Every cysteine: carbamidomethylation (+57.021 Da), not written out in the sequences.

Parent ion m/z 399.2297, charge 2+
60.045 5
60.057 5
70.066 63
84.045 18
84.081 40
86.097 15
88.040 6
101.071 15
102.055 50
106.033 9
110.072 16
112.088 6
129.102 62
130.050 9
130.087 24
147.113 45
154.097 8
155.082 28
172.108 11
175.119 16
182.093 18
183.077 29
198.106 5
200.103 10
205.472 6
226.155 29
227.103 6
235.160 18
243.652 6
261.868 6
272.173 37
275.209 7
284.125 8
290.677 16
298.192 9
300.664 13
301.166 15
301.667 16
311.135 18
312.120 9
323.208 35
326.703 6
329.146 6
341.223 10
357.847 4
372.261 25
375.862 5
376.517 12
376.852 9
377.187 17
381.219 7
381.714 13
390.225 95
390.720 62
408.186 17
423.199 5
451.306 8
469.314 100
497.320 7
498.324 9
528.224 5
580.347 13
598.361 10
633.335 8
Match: QAEPPKK
Confidence: 0.99
Elemental formula: C35H60N10O11
Calculated mass: 796.4443 Da
Error: +0.7 ppm
Intensity explained: 71%
Bonds covered: 5 of 6
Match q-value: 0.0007
Source protein: Zinc finger CCCH domain-containing protein 18 (ZC3H18, Q86VM9)
Position in protein: 494-500
Protein's organism: Homo sapiens
Neutral mass: 796.445 Da
Identified fragments: P immonium at 70.066 | E-H2O immonium at 84.045 | K-NH3 immonium at 84.081 | a1 at 101.071 | E immonium at 102.055 | y1-H2O at 129.102 | y1-NH3 at 130.087 | y1 at 147.113 | a2 at 172.108 | b2-H2O at 182.093 | b2-NH3 at 183.077 | b2 at 200.103 | PK internal at 226.155 | EP internal at 227.103 | y4 2+ at 235.160 | y2 at 275.209 | y5-H2O 2+ at 290.677 | b3-H2O at 311.135 | b3-NH3 at 312.120 | PPK internal at 323.208 | b3 at 329.146 | y3 at 372.261 | parent-H2O 2+ at 390.225 | parent-NH3 2+ at 390.720 | b4-H2O at 408.186 | y4-H2O at 451.306 | y4 at 469.314 | y5-H2O at 580.347 | y5 at 598.361 | b6-H2O at 633.335

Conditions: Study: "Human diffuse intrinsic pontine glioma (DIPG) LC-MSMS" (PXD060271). The sample was prepared from Homo sapiens. Proteins were subjected to digestion with trypsin. The mass spectrometer used was Q Exactive HF, with HCD as the fragmentation method.